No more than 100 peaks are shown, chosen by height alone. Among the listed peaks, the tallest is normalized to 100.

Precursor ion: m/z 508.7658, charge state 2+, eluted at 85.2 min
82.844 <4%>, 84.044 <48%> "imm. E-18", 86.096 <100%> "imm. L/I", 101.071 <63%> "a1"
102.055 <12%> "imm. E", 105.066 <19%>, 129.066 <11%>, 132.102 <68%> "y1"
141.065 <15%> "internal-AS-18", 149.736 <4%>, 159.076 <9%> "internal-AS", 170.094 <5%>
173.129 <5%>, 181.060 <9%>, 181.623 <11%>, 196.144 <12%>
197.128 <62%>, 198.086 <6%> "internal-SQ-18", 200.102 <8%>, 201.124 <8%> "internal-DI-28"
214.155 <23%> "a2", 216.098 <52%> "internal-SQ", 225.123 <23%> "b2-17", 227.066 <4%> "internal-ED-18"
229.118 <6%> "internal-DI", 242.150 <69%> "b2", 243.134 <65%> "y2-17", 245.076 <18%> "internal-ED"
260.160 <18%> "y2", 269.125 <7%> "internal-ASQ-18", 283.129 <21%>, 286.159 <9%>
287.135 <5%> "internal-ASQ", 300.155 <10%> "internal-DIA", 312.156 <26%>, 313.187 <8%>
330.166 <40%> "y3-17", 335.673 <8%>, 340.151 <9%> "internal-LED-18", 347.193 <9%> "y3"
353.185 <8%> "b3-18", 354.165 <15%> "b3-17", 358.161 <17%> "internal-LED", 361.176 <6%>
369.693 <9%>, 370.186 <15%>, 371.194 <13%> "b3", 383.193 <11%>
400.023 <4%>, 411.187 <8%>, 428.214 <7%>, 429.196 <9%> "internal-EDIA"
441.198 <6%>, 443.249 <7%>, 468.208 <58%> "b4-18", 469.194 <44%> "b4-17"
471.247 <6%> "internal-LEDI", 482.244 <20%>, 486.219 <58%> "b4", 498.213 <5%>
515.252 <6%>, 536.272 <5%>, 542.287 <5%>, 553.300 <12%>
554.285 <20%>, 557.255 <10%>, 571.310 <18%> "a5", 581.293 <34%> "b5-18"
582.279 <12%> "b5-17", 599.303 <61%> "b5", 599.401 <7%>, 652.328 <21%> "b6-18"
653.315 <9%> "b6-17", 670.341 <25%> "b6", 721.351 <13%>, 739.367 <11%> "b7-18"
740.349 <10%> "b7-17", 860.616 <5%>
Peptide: QLEDIASQL
Match confidence: almost certain
Backbone bonds with an ion: 7 of 8
Protein match: ATP synthase subunit delta, chloroplastic (ATPD, Q9SSS9)
Position in protein: 217-225
Species: Arabidopsis thaliana
Neutral mass: 1015.517 Da
Peptide ends: one end was not made by the enzyme
Residues whose order the peaks leave open: Q1-L2

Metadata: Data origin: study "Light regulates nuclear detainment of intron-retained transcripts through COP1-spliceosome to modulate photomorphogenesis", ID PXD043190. The sample material stems from Arabidopsis thaliana. The sample: genotype: DCS2 overexpression (YFP tag); treatment: immunoprecipitation bait DCS2 (YFP tag). Cleavage enzyme: trypsin. Instrument: Orbitrap Fusion, HCD.